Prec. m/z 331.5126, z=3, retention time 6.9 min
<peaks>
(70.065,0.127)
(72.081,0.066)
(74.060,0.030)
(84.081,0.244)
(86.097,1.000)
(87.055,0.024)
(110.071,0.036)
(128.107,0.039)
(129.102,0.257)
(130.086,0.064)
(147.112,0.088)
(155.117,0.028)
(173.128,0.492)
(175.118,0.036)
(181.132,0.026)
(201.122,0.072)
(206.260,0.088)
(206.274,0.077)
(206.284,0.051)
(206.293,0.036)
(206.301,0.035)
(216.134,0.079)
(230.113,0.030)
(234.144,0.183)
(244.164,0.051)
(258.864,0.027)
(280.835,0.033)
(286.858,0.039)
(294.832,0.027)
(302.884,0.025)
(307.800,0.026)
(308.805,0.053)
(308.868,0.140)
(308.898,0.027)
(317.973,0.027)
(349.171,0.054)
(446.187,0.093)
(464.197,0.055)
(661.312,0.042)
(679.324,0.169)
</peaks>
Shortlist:
1. LSISKDN[+0.9840]SK	99%
Formula: C41H73N11O17; Monoisotopic mass: 991.5186 Da; Precursor error: -2.6 ppm; Explained intensity: 71%; Cleavages seen: 6 of 8; Observed mass: 991.516 Da
Explained peaks: 74.060 = y1²⁺ | 84.081 = Imm-K-NH3 | 86.097 = Imm-L/I | 129.102 = y1-H2O | 130.086 = y1-NH3 | 147.112 = y1 | 173.128 = a2 | 201.122 = b2 | 216.134 = y2-H2O | 234.144 = y2 | 349.171 = y3 | 446.187 = y4-H2O | 464.197 = y4 | 661.312 = y6-H2O | 679.324 = y6

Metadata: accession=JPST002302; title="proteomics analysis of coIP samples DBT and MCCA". Organism of origin: Mus musculus. The sample: genotype: wild type; treatment: IgG control pull-down. Protein digestion was performed with trypsin. Acquisition details: instrument Q Exactive, fragmentation HCD.